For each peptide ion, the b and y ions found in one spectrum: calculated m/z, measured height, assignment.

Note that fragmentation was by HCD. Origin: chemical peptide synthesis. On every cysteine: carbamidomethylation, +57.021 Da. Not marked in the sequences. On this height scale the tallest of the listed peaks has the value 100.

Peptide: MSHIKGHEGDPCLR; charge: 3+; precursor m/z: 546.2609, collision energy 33
[
{175.12, 6} "y(1)"
{219.08, 4} "b(2)"
{273.15, 8} "y(4)++"
{288.20, 1} "y(2)"
{356.14, 16} "b(3)"
{396.20, 6} "b(7)++"
{448.23, 3} "y(3)"
{460.72, 6} "b(8)++"
{469.22, 4} "b(4)"
{489.23, 2} "b(9)++"
{492.22, 5} "y(8)++"
{520.73, 9} "y(9)++"
{545.29, 100} "y(4)"
{546.75, 20} "b(10)++"
{584.78, 21} "y(10)++"
{641.32, 22} "y(11)++"
{660.31, 4} "y(5)"
{675.29, 1} "b(12)++"
{709.85, 11} "y(12)++"
{717.33, 19} "y(6)"
{753.37, 15} "y(13)++"
{791.40, 2} "b(7)"
{846.38, 15} "y(7)"
{983.44, 2} "y(8)"
{1040.46, 5} "y(9)"
{1168.55, 3} "y(10)"
]

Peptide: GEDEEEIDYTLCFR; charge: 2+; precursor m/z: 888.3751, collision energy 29
[
{175.12, 16} "y(1)"
{187.07, 19} "b(2)"
{302.10, 26} "b(3)"
{322.19, 12} "y(2)"
{431.14, 10} "b(4)"
{482.22, 22} "y(3)"
{560.18, 13} "b(5)"
{595.30, 14} "y(4)"
{689.23, 12} "b(6)"
{696.35, 35} "y(5)"
{802.31, 9} "b(7)"
{859.41, 53} "y(6)"
{974.44, 100} "y(7)"
{1087.52, 55} "y(8)"
{1216.57, 40} "y(9)"
{1345.61, 28} "y(10)"
{1474.65, 6} "y(11)"
{1589.68, 6} "y(12)"
]

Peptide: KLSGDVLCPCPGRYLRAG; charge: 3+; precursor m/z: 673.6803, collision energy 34
[
{242.19, 6} "b(2)"
{303.18, 1} "y(3)"
{329.22, 1} "b(3)"
{416.26, 1} "y(4)"
{445.25, 3} "y(8)++"
{501.27, 3} "b(5)"
{565.77, 1} "b(10)++"
{573.80, 11} "y(10)++"
{579.32, 2} "y(5)"
{600.34, 3} "b(6)"
{653.81, 12} "y(11)++"
{710.35, 15} "y(12)++"
{713.42, 1} "b(7)"
{759.89, 42} "y(13)++"
{817.40, 8} "y(14)++"
{845.91, 19} "y(15)++"
{873.45, 6} "b(8)"
{889.43, 100} "y(16)++"
{936.98, 2} "b(16)++"
{945.97, 47} "y(17)++"
{1146.58, 2} "y(10)"
{1306.61, 1} "y(11)"
]

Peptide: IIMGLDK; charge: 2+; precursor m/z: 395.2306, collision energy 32
[
{147.11, 25} "y(1)"
{227.18, 18} "b(2)"
{262.14, 67} "y(2)"
{375.22, 16} "y(3)"
{415.24, 1} "b(4)"
{432.25, 49} "y(4)"
{563.29, 100} "y(5)"
{676.37, 36} "y(6)"
]

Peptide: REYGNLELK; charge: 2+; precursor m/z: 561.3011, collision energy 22
[
{147.11, 27} "y(1)"
{260.20, 67} "y(2)"
{286.15, 3} "b(2)"
{367.19, 3} "b(6)++"
{389.24, 3} "y(3)"
{431.71, 9} "b(7)++"
{502.32, 2} "y(4)"
{620.28, 7} "b(5)"
{733.36, 13} "b(6)"
{862.41, 100} "b(7)"
{975.49, 40} "b(8)"
]

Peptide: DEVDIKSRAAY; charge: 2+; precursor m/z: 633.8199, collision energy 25
[
{245.08, 87} "b(2)"
{344.15, 20} "b(3)"
{404.74, 20} "y(7)++"
{459.17, 60} "b(4)"
{462.25, 40} "y(8)++"
{472.25, 7} "b(8)++"
{507.76, 20} "b(9)++"
{511.79, 100} "y(9)++"
{543.28, 60} "b(10)++"
{567.29, 47} "y(5)"
{572.26, 13} "b(5)"
{576.31, 47} "y(10)++"
{695.38, 47} "y(6)"
{808.47, 20} "y(7)"
{923.49, 27} "y(8)"
{1022.56, 7} "y(9)"
]

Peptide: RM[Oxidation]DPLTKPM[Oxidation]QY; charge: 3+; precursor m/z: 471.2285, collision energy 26
[
{182.08, 23} "y(1)"
{210.09, 2} "b(3)++"
{258.62, 13} "b(4)++"
{310.14, 2} "y(2)"
{315.16, 2} "b(5)++"
{365.68, 3} "b(6)++"
{392.19, 2} "y(6)++"
{419.17, 60} "b(3)"
{497.26, 4} "y(8)++"
{516.22, 100} "b(4)"
{551.77, 10} "b(9)++"
{554.23, 21} "y(4)"
{615.80, 19} "b(10)++"
{629.31, 16} "b(5)"
{682.32, 7} "y(5)"
{730.36, 8} "b(6)"
{783.37, 48} "y(6)"
{896.45, 2} "y(7)"
]

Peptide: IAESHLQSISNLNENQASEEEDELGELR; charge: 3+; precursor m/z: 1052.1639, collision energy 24
[
{175.12, 21} "y(1)"
{185.13, 5} "b(2)"
{288.20, 40} "y(2)"
{314.17, 2} "b(3)"
{417.25, 15} "y(3)"
{474.27, 80} "y(4)"
{533.78, 2} "b(10)++"
{538.26, 9} "b(5)"
{587.35, 34} "y(5)"
{590.80, 13} "b(11)++"
{647.34, 23} "b(12)++"
{651.35, 16} "b(6)"
{653.29, 3} "y(11)++"
{688.81, 2} "y(12)++"
{704.36, 10} "b(13)++"
{716.39, 24} "y(6)"
{752.84, 9} "y(13)++"
{768.89, 34} "b(14)++"
{779.40, 37} "b(7)"
{809.86, 14} "y(14)++"
{825.91, 19} "b(15)++"
{831.42, 40} "y(7)"
{866.44, 17} "b(8)"
{874.38, 8} "y(15)++"
{889.94, 71} "b(16)++"
{925.46, 55} "b(17)++"
{931.41, 11} "y(16)++"
{960.46, 55} "y(8)"
{968.97, 10} "b(18)++"
{979.52, 41} "b(9)"
{987.95, 7} "y(17)++"
{1033.49, 8} "b(19)++"
{1044.97, 4} "y(18)++"
{1066.55, 17} "b(10)"
{1088.49, 14} "y(19)++"
{1089.51, 60} "y(9)"
{1098.01, 6} "b(20)++"
{1145.03, 4} "y(20)++"
{1180.60, 15} "b(11)"
{1188.54, 3} "y(21)++"
{1218.55, 37} "y(10)"
{1220.05, 3} "b(22)++"
{1252.57, 2} "y(22)++"
{1284.57, 7} "b(23)++"
{1293.68, 30} "b(12)"
{1305.58, 100} "y(11)"
{1341.11, 6} "b(24)++"
{1369.62, 2} "b(25)++"
{1376.62, 63} "y(12)"
{1377.64, 34} "y(24)++"
{1407.72, 12} "b(13)"
{1434.14, 2} "b(26)++"
{1485.68, 2} "y(26)++"
{1490.69, 1} "b(27)++"
{1504.68, 11} "y(13)"
{1536.77, 13} "b(14)"
{1618.72, 13} "y(14)"
{1650.81, 5} "b(15)"
{1747.76, 5} "y(15)"
{1778.87, 2} "b(16)"
{1849.90, 2} "b(17)"
{1861.80, 5} "y(16)"
]

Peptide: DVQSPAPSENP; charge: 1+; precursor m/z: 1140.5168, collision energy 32
[
{116.07, 4} "y(1)"
{215.10, 8} "b(2)"
{230.11, 6} "y(2)"
{343.16, 18} "b(3)"
{359.16, 3} "y(3)"
{430.19, 18} "b(4)"
{446.19, 10} "y(4)"
{527.25, 5} "b(5)"
{543.24, 100} "y(5)"
{598.28, 12} "b(6)"
{614.28, 6} "y(6)"
{711.33, 35} "y(7)"
{782.37, 2} "b(8)"
{798.36, 11} "y(8)"
{911.41, 4} "b(9)"
{926.42, 3} "y(9)"
]

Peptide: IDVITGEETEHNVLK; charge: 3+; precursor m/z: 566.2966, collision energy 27
[
{147.11, 6} "y(1)"
{229.12, 34} "b(2)"
{260.20, 6} "y(2)"
{328.19, 22} "b(3)"
{441.27, 2} "b(4)"
{473.31, 4} "y(4)"
{485.25, 2} "y(8)++"
{549.77, 3} "y(9)++"
{578.29, 26} "y(10)++"
{610.37, 5} "y(5)"
{628.81, 100} "y(11)++"
{685.35, 63} "y(12)++"
{734.89, 57} "y(13)++"
{739.41, 4} "y(6)"
{792.40, 51} "y(14)++"
{840.46, 7} "y(7)"
{969.50, 6} "y(8)"
{1098.54, 2} "y(9)"
{1155.56, 9} "y(10)"
{1256.61, 13} "y(11)"
]

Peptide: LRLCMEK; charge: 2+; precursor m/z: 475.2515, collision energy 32
[
{147.11, 92} "y(1)"
{270.19, 13} "b(2)"
{272.16, 11} "b(4)++"
{276.16, 16} "y(2)"
{383.28, 6} "b(3)"
{407.20, 7} "y(3)"
{418.71, 6} "y(6)++"
{543.31, 63} "b(4)"
{567.23, 5} "y(4)"
{674.35, 57} "b(5)"
{803.39, 100} "b(6)"
{836.41, 2} "y(6)"
]

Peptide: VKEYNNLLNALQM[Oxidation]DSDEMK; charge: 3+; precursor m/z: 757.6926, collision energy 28
[
{147.11, 19} "y(1)"
{228.17, 11} "b(2)"
{278.15, 19} "y(2)"
{407.20, 3} "y(3)"
{431.23, 8} "b(7)++"
{487.77, 3} "b(8)++"
{500.19, 25} "y(8)++"
{520.28, 6} "b(4)"
{544.79, 25} "b(9)++"
{556.73, 22} "y(9)++"
{580.31, 64} "b(10)++"
{592.25, 3} "y(10)++"
{609.25, 14} "y(5)"
{649.27, 6} "y(11)++"
{700.88, 8} "b(12)++"
{724.28, 33} "y(6)"
{748.36, 28} "b(6)"
{861.45, 50} "b(7)"
{871.32, 83} "y(7)"
{974.53, 25} "b(8)"
{999.38, 100} "y(8)"
{1088.57, 17} "b(9)"
{1112.46, 33} "y(9)"
{1159.61, 39} "b(10)"
{1183.50, 14} "y(10)"
{1272.69, 11} "b(11)"
{1297.54, 22} "y(11)"
]